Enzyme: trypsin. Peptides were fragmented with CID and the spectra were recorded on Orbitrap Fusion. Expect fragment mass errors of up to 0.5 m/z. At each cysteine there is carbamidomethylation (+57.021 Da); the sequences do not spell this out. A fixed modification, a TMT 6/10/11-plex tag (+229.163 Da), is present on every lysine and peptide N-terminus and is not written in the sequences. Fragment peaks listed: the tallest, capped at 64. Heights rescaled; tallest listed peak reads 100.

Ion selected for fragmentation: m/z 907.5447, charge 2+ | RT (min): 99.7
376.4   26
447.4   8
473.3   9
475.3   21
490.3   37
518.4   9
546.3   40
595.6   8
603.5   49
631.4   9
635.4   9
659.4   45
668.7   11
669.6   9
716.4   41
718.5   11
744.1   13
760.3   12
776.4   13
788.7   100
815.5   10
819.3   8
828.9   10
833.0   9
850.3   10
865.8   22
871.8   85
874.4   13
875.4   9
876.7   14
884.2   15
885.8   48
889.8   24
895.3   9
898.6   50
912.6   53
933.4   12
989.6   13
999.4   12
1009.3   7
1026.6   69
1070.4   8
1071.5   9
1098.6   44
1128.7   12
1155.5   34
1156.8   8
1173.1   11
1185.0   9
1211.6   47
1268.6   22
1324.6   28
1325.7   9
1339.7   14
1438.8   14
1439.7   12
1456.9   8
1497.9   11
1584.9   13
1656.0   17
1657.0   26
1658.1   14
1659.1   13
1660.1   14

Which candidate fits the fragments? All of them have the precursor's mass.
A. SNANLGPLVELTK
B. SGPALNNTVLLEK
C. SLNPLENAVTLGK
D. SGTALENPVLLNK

SGTALENPVLLNK, choice D. Matched b and y fragment ions: 3 for A, 3 for B, 5 for C and 21 for D.

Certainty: near certain
Labelled peaks:
y1	376.4
a3	447.4
y2-NH3	473.3
b3	475.3
y2	490.3
a4	518.4
b4	546.3
y3	603.5
a5	631.4
b5	659.4
y4	716.4
y5	815.5
p-H2O++	898.6
y6	912.6
b8	999.4
y7	1026.6
b9	1098.6
y8	1155.5
b10	1211.6
y9	1268.6
b11	1324.6
b11 13C	1325.7
y10	1339.7
b12	1438.8
b12 13C	1439.7
y12	1497.9